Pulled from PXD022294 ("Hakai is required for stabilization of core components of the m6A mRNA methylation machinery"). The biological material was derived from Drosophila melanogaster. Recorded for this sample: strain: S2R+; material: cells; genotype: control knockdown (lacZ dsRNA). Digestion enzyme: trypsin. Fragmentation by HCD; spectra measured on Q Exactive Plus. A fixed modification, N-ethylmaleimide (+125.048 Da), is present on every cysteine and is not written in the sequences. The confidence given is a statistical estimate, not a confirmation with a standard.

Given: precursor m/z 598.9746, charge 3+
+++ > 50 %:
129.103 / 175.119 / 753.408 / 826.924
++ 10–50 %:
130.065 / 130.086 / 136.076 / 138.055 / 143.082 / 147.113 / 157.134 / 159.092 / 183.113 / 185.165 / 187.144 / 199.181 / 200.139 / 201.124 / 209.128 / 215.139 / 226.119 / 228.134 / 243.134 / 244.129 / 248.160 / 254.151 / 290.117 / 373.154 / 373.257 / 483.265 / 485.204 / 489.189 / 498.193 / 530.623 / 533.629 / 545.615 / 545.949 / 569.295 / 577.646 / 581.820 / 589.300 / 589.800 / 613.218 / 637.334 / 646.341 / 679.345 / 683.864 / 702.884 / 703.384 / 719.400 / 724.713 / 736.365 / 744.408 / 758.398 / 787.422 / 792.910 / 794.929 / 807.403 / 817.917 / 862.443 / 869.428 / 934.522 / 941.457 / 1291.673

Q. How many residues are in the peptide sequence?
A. The peptide is 16 residues long.

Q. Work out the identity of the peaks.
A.
753.408 y13^2
129.103 y1-18
826.924 y14^2
646.341 y11^2
147.113 y1
703.384 y12^2 isotope
143.082 b2
702.884 y12^2
248.160 y2
934.522 y8
794.929 y14-64^2
719.400 y6
130.086 y1-17
581.820 y10^2
226.119 b3-64
577.646 precursor-64^3
637.334 y11-18^2
569.295 b6-64
290.117 b3
817.917 y14-18^2
373.154 b4-18
1291.673 y11
744.408 y13-18^2
862.443 y15^2

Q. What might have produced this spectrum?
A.
* AAM(ox)TIEQ(deam)VSKTEQLTK (prob. 98%)

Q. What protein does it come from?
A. Alanine--tRNA ligase, cytoplasmic (AlaRS, Q9VLM8), residues 642 to 657; number of other genes with the same peptide: 1.

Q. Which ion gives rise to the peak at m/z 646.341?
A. For m/z 646.341, the assignment is y11^2: the last 11 residues (EQVSKTEQLTK), charge 2+.